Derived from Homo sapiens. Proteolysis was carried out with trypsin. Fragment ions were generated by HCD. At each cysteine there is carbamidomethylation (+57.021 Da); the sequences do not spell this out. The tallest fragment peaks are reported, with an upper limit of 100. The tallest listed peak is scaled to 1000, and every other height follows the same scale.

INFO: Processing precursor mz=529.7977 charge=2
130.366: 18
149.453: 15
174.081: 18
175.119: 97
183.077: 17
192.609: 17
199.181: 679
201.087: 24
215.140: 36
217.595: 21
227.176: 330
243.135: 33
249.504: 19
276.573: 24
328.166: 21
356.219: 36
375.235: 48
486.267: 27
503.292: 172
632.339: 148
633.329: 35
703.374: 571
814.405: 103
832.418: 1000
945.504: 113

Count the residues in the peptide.
It contains 9 residues.

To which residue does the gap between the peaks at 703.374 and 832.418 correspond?
Observed difference: 129.044. Matching residue: glutamate (E). Residue mass: 129.043.

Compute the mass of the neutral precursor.
First m/z − 1.00728, then × 2: 1057.581 Da.

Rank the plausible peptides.
LLEAEQSLR (0.90)

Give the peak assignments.
175.12 -> y1, 183.08 -> internal EA-18, 199.18 -> a2, 201.09 -> internal EA, 215.14 -> internal LE-28, 227.18 -> b2, 243.14 -> internal LE, 356.22 -> b3, 375.24 -> y3, 486.27 -> y4-17, 503.29 -> y4, 632.34 -> y5, 703.37 -> y6, 814.41 -> y7-18, 832.42 -> y7, 945.50 -> y8

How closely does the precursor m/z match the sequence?
Calculation gives m/z 529.7957, hence an error of +3.8 ppm.

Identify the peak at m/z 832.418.
You are looking at y7 at m/z 832.418, which corresponds to the last 7 residues (EAEQSLR), charge 1+.